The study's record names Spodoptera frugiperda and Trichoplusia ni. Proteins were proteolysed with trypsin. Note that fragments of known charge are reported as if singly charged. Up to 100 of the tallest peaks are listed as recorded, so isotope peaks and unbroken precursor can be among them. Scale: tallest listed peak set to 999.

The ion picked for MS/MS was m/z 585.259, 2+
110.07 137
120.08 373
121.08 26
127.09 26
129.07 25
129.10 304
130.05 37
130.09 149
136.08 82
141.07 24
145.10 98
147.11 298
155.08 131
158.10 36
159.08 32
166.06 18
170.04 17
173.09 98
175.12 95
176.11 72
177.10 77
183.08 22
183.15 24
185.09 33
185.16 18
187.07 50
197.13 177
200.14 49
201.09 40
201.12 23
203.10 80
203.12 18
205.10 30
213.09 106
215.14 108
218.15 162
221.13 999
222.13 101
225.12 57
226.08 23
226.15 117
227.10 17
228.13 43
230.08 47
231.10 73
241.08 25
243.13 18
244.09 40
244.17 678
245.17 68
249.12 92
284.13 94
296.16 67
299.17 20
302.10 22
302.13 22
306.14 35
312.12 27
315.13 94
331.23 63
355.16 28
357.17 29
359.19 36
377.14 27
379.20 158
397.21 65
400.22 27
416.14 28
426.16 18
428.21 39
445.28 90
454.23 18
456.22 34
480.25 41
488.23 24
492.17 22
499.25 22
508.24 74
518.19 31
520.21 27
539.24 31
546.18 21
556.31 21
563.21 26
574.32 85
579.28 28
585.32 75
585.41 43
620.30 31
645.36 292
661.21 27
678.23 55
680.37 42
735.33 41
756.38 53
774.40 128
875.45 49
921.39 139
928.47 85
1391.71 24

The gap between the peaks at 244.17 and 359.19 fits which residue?
Gap of 115.02 observed, consistent with residue mass 115.03 for aspartate (D).

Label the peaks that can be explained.
221.13: a2 | 244.17: y2 | 120.08: imm(F) | 129.10: y1-H2O | 147.11: y1 | 130.09: y1-NH3 | 921.39: y8 | 226.15: y2-H2O | 222.13: a2 13C | 249.12: b2 | 245.17: y2 13C | 735.33: y6 | 359.19: y3 | 306.14: b3 | 620.30: y5 | 416.14: int GEDN | 377.14: int DNF | 121.08: imm(F) 13C | 492.17: int DNFD | 302.10: int GED

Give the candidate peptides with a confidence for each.
- TFGEDNFDPK: confident

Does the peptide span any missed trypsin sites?
Zero missed sites.

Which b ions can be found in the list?
b2 and b3.

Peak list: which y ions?
y1, y2, y3, y5, y6 and y8.

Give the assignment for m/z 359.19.
m/z 359.19 is assigned as y3, that is, the last 3 residues (DPK), charge 1+.